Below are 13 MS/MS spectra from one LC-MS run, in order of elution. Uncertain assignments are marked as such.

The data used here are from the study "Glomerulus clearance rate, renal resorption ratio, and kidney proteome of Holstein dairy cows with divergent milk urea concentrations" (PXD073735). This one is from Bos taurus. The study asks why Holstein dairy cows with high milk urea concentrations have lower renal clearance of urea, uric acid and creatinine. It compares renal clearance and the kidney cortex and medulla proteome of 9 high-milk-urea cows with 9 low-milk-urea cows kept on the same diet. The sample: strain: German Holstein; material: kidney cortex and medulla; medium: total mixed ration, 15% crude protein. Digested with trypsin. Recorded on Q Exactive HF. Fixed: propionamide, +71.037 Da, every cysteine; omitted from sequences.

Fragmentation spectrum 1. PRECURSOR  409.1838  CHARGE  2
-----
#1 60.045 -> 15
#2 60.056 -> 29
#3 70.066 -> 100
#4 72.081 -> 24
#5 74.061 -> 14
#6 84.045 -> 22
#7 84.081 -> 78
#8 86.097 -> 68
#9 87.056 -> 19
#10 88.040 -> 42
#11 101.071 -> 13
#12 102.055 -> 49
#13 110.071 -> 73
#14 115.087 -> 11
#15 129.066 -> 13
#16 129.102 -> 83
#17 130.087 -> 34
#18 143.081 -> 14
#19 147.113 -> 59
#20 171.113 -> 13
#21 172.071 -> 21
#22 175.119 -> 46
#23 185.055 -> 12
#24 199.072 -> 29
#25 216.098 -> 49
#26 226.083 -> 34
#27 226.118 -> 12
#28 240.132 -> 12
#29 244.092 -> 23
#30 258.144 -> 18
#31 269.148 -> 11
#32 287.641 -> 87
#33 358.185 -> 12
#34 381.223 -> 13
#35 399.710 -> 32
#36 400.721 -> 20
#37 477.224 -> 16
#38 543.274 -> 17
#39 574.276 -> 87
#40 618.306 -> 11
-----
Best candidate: NEPCGAR, toss-up, 40%; else something else, toss-up, 60%
Precursor neutral mass: 816.353 Da
Fragment ions: 175.119: y1, 477.224: y4, 574.276: y5, 287.641: y5++, 244.092: b2, 226.083: b2-H2O, 87.056: a1, 216.098: a2, 70.066: immonium P, 84.045: immonium E-H2O, 102.055: immonium E

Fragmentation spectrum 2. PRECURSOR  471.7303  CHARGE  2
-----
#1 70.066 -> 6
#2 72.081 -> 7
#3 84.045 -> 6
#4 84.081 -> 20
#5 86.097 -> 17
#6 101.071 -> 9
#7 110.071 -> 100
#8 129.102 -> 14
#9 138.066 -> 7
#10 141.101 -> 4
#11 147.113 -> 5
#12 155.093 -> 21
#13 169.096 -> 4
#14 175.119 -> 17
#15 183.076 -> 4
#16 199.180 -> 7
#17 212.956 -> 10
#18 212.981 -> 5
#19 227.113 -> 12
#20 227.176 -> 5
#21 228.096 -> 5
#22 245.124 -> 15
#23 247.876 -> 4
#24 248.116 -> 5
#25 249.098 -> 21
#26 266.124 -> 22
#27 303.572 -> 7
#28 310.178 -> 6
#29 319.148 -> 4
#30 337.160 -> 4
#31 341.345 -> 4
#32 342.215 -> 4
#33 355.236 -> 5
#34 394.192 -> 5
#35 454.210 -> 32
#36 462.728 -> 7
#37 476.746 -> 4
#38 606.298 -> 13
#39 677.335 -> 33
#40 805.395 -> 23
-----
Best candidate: HQASWASR, long shot, 35%; else HQQNM(ox)LR, long shot, 30%; else something else, long shot, 35%
Precursor neutral mass: 941.446 Da
Fragment ions for the first candidate: 175.119: y1, 606.298: y5, 677.335: y6, 805.395: y7, 266.124: b2, 337.160: b3, 245.124: y2-NH3, 394.192: y7-H2O++, 248.116: b2-H2O, 249.098: b2-NH3, 319.148: b3-H2O, 462.728: parent-H2O++, 84.045: immonium Q-NH3, 101.071: immonium Q, 110.071: immonium H

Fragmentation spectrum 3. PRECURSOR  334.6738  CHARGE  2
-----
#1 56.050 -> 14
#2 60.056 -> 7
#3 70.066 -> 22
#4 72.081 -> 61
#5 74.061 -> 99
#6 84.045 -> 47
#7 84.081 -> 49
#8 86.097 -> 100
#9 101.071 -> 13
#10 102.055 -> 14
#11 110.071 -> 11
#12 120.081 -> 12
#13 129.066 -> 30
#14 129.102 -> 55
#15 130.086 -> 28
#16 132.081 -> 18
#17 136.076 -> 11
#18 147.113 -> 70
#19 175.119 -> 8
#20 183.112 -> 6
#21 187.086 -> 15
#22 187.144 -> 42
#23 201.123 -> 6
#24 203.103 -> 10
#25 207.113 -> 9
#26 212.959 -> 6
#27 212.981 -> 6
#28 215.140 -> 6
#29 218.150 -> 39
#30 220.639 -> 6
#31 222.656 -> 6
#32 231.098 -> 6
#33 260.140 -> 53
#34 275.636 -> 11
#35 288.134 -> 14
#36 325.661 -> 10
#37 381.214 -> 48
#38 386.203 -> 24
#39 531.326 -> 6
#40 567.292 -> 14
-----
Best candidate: no confident match
Precursor neutral mass: 667.333 Da

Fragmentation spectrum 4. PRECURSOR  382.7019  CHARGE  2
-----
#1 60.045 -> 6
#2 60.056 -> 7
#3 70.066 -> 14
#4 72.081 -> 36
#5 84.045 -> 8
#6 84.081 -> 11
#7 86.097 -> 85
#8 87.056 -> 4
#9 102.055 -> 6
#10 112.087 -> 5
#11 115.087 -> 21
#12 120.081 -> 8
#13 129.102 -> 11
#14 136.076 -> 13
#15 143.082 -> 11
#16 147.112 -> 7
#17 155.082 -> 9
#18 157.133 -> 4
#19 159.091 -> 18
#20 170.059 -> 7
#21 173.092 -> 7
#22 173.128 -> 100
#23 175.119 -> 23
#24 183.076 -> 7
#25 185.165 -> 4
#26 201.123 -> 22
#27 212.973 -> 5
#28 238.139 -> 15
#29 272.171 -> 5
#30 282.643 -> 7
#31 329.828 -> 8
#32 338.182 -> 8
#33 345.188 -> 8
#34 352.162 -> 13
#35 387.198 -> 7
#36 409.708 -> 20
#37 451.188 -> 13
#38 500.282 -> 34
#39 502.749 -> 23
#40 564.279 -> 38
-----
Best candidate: no confident match
Precursor neutral mass: 763.389 Da

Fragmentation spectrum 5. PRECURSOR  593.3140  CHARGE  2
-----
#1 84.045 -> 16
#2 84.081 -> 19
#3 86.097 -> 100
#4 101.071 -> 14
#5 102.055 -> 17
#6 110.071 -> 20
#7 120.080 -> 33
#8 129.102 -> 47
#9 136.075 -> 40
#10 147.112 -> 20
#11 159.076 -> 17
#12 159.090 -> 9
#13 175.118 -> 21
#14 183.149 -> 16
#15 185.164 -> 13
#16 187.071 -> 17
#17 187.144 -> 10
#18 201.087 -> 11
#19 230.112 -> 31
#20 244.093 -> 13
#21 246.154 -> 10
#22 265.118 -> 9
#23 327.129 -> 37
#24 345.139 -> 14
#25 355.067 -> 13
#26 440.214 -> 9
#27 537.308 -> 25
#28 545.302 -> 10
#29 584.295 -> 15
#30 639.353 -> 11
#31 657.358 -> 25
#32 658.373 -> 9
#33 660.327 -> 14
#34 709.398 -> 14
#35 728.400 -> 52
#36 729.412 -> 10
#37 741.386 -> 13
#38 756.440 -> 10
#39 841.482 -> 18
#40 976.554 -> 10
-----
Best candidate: no peptide assigned
Precursor neutral mass: 1184.613 Da

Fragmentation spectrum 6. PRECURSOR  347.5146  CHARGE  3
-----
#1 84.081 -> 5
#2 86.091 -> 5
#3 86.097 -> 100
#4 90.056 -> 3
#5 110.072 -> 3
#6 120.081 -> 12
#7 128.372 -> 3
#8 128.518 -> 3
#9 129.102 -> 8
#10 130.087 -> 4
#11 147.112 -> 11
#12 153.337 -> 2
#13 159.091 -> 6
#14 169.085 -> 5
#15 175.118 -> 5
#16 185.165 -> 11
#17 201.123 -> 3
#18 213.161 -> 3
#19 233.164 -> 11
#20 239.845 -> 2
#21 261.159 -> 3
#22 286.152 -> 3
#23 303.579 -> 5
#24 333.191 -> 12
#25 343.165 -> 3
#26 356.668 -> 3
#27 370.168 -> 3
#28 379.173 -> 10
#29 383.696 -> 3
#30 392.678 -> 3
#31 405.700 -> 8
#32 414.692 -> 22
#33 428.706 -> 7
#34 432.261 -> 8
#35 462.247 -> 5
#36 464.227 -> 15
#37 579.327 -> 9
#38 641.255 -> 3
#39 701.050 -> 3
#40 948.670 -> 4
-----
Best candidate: not identified
Precursor neutral mass: 1039.522 Da

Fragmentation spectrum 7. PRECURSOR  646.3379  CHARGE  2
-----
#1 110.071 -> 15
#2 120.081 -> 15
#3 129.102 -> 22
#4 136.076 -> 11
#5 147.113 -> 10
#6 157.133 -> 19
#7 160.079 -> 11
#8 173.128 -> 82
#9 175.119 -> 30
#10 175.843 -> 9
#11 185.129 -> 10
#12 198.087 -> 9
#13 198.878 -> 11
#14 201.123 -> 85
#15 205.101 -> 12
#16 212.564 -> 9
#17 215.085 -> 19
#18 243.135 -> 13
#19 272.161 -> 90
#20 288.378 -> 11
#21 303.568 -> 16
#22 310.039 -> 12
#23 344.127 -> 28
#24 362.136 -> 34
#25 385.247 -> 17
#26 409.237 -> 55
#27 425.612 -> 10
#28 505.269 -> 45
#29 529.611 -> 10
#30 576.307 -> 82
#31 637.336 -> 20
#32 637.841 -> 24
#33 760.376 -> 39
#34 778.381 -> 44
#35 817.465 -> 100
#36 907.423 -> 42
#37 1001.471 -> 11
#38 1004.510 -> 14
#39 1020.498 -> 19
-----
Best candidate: ISALDMSNKAGGK, toss-up, 50%; else something else, toss-up, 50%
Precursor neutral mass: 1290.661 Da
Fragment ions: 147.113: y1, 907.423: y9, 1020.498: y10, 201.123: b2, 272.161: b3, 385.247: b4, 129.102: y1-H2O, 173.128: a2, 637.336: parent-H2O++, 637.841: parent-H2O++ isotope

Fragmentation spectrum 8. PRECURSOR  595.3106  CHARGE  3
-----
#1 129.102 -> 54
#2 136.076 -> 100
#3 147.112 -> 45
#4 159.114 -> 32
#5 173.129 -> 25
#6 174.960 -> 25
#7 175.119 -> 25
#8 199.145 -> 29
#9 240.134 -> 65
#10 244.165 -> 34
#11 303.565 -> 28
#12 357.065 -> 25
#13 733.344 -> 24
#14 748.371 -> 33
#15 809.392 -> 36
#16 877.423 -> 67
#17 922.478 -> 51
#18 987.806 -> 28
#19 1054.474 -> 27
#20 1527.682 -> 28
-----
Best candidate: unidentified
Precursor neutral mass: 1782.910 Da

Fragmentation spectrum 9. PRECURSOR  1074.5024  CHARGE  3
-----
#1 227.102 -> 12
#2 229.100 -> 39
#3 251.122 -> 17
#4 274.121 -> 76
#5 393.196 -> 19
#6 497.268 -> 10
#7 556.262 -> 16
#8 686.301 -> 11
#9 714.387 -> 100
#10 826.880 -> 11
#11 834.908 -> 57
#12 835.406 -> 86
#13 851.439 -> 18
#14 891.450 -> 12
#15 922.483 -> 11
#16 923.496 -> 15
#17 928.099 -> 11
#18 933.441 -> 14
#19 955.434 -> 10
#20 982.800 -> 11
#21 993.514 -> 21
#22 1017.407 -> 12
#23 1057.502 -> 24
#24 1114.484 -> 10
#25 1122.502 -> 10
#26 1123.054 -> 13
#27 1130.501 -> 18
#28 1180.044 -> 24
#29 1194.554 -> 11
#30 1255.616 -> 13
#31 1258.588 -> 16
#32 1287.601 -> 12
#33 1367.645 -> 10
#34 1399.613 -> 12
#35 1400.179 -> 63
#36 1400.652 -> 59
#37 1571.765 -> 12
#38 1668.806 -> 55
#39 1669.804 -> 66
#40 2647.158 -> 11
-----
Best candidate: not identified
Precursor neutral mass: 3220.485 Da

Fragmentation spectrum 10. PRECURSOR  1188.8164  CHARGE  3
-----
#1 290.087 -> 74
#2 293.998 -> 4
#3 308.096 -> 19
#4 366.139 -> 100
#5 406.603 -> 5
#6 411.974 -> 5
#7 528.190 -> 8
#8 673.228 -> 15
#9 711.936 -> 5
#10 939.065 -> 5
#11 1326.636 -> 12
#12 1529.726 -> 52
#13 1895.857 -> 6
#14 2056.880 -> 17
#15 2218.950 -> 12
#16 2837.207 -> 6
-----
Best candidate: no confident match
Precursor neutral mass: 3563.427 Da

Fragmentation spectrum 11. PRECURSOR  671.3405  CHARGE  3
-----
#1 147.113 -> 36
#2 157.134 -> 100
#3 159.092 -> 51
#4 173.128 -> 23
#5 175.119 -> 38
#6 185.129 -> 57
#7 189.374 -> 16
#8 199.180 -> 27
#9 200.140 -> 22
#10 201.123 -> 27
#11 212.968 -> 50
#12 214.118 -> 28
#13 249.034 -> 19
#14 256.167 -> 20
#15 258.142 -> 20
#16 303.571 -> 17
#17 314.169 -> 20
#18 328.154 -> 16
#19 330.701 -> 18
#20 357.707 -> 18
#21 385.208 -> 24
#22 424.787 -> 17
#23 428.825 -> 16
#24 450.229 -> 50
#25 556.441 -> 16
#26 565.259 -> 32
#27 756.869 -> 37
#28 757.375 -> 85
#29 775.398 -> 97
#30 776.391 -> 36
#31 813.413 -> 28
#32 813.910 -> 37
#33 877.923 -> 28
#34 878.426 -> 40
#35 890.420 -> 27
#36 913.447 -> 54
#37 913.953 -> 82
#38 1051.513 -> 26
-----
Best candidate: unknown
Precursor neutral mass: 2011.000 Da

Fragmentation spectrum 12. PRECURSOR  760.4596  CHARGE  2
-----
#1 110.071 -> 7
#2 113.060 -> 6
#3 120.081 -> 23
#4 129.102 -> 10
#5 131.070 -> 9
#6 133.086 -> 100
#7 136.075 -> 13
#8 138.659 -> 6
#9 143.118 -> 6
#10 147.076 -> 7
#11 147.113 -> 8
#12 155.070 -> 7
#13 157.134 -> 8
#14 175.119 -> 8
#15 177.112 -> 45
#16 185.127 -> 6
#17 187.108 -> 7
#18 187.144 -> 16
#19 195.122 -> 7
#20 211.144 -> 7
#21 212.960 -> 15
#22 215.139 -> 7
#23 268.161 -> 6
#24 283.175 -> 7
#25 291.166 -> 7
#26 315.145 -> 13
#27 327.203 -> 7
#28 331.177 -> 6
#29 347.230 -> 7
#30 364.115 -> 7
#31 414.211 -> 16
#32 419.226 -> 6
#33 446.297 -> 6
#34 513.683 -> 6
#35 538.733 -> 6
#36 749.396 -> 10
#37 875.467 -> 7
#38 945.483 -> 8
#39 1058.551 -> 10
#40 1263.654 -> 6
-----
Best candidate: no confident match
Precursor neutral mass: 1518.905 Da

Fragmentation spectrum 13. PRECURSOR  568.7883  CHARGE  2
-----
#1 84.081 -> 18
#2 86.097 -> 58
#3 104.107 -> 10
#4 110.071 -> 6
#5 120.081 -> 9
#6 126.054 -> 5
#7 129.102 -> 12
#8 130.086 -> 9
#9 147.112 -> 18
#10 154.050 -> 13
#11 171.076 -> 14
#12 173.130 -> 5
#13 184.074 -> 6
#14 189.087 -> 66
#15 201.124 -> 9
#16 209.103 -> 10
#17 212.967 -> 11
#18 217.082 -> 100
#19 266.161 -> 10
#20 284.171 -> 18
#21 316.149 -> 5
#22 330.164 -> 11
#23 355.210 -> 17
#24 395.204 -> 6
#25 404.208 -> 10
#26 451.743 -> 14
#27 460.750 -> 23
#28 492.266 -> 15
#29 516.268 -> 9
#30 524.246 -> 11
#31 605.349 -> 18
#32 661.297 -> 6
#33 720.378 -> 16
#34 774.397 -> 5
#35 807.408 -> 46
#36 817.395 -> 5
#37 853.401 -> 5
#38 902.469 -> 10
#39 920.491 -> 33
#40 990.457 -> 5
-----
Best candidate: unidentified
Precursor neutral mass: 1135.562 Da